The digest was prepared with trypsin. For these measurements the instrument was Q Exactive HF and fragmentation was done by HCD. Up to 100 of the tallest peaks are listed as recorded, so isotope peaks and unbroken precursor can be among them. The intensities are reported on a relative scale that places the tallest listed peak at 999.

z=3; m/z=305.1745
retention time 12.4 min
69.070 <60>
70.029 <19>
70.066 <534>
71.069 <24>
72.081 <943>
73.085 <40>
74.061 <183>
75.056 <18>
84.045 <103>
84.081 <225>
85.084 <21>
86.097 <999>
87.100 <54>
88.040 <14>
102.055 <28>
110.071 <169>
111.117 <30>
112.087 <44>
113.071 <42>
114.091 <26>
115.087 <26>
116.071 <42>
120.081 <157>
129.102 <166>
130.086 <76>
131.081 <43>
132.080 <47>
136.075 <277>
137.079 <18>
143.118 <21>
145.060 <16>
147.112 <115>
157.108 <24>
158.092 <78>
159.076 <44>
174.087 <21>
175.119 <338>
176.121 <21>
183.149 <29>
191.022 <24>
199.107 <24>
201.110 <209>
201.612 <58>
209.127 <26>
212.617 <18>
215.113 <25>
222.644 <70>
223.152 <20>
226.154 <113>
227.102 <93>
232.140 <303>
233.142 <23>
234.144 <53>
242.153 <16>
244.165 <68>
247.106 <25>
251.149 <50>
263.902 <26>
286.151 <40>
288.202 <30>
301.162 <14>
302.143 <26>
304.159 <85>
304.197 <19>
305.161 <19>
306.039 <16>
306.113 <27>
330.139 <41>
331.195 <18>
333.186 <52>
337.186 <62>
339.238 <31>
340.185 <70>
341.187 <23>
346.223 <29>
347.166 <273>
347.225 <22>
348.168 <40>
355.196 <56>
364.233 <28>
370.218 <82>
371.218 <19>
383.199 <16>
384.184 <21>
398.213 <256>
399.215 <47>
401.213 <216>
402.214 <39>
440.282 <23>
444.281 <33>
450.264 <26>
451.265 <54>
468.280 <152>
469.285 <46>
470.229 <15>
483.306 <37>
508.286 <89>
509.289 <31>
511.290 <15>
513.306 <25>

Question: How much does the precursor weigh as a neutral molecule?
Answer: Multiplying (m/z − 1.00728) by 3 gives a neutral mass of 912.502 Da.

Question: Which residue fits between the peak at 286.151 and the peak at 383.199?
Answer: The distance between the peaks is 97.048, which fits the residue mass of proline (P), 97.053.

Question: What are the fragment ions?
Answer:
imm(L/I): 86.097
imm(P): 70.066
imm(K-NH3): 84.081
y(1)²⁺: 74.061
y(1)-H2O: 129.102
y(1): 147.112
y(2)-H2O: 226.154
imm(E-H2O): 84.045
y(1)-NH3: 130.086
y(4)²⁺: 222.644
y(2): 244.165
imm(L/I) iso1: 87.100
imm(R-NH3): 112.087
b(2): 286.151
y(4): 444.281
imm(E): 102.055
y(5)-H2O: 513.306
imm(P) iso1: 71.069
imm(K-NH3) iso1: 85.084
y(3): 331.195
b(3): 383.199
b(4): 470.229

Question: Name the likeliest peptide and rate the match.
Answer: REPSLSPK
Estimated confidence: secure
Close rivals: none found

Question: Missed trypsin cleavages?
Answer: 1 in total, after R1.

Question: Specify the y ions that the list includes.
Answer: y1, y2, y3 and y4.

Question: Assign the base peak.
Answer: mz=86.097; ion=imm(L/I); description=the immonium ion of leucine or isoleucine